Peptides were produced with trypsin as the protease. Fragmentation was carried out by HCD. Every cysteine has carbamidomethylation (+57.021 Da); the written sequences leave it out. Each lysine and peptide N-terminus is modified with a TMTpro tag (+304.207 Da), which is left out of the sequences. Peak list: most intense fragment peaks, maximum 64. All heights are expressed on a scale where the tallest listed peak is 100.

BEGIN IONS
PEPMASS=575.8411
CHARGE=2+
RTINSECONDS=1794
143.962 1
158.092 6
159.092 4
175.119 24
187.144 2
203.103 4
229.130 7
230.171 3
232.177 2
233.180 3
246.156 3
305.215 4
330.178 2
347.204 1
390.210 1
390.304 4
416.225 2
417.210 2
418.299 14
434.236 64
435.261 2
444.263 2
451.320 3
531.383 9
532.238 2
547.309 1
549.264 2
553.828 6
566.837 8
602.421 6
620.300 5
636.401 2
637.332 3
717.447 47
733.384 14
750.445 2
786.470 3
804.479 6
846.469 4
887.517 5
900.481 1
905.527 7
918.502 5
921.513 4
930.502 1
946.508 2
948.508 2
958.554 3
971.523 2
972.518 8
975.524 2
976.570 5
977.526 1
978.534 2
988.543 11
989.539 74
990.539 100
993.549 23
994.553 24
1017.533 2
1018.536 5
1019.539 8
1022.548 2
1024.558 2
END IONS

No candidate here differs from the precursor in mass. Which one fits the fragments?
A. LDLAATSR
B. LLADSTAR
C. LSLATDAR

Final answer: B, LLADSTAR. Tally of matched b and y ions: 6 for A, 14 for B and 6 for C.

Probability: 99%
Assignments:
- 158.092: y1-NH3
- 175.119: y1
- 229.130: y2-NH3
- 246.156: y2
- 305.215: intact tag
- 330.178: y3-NH3
- 347.204: y3
- 390.304: a1
- 416.225: y4-H2O
- 417.210: y4-NH3
- 418.299: b1
- 434.236: y4
- 531.383: b2
- 532.238: y5-NH3
- 549.264: y5
- 566.837: p-H2O^2+
- 602.421: b3
- 620.300: y6
- 717.447: b4
- 733.384: y7
- 786.470: b5-H2O
- 804.479: b5
- 887.517: b6-H2O
- 905.527: b6
- 958.554: b7-H2O
- 976.570: b7